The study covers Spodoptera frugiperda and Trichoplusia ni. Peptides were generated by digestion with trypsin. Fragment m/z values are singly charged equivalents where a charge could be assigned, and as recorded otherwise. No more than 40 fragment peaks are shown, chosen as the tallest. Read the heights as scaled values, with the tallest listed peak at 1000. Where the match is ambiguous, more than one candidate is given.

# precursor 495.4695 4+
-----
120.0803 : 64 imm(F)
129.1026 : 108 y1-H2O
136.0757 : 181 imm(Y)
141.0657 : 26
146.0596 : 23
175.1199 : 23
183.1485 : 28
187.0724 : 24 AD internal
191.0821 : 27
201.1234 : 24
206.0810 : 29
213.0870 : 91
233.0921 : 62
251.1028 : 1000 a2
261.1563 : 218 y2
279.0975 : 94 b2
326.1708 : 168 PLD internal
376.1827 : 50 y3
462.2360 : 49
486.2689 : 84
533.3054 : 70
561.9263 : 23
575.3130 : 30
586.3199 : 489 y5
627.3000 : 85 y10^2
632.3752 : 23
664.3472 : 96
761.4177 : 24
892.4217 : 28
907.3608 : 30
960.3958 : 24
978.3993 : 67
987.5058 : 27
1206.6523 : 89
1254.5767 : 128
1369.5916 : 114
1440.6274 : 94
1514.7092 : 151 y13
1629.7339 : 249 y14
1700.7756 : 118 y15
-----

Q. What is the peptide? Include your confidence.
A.
  DYADGGFHEYTHPLDNK (99%)

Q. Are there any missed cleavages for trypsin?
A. There are none.

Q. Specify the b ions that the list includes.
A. b2.